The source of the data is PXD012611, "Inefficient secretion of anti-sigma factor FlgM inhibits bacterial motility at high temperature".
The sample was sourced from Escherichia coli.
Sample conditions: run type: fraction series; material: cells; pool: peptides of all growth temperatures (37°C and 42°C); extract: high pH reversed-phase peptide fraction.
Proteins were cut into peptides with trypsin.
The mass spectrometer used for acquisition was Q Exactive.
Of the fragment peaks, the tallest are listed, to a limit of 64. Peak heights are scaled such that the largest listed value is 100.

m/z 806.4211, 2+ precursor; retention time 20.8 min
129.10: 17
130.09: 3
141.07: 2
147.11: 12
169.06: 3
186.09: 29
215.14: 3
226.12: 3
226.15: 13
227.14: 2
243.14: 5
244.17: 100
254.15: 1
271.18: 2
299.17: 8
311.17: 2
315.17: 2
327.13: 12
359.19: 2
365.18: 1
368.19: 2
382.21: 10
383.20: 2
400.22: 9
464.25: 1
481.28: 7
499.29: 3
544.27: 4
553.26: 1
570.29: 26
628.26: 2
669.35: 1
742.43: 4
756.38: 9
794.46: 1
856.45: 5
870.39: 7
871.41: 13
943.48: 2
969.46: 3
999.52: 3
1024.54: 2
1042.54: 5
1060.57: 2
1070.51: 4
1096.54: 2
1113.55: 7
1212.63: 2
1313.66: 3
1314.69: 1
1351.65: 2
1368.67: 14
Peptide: ANITVNKN[Deamidated]SVPNDPK [0.99]
Mods: deamidation on N8
Monoisotopic mass: 1610.8264 Da
Error: +0.8 ppm
Cleavages seen: 12 of 14
Residues the ladder does not order: A1-N2, P11-N12
Peak labels:
  129.10 y1-H2O
  130.09 y1-NH3
  147.11 y1
  169.06 b2-NH3
  186.09 b2
  215.14 internal IT
  226.15 y2-H2O
  227.14 y2-NH3
  243.14 internal NK
  244.17 y2
  271.18 a3
  299.17 b3
  311.17 internal VPN
  315.17 internal TVN
  327.13 internal PND
  359.19 y3
  382.21 b4-H2O
  383.20 b4-NH3
  400.22 b4
  481.28 b5-H2O
  499.29 b5
  553.26 y5-NH3
  570.29 y5
  669.35 y6
  756.38 y7
  856.45 b8
  871.41 y8
  943.48 b9
  999.52 y9
  1024.54 b10-H2O
  1042.54 b10
  1096.54 y10-NH3
  1113.55 y10
  1212.63 y11
  1313.66 y12
  1351.65 b13-NH3
  1368.67 b13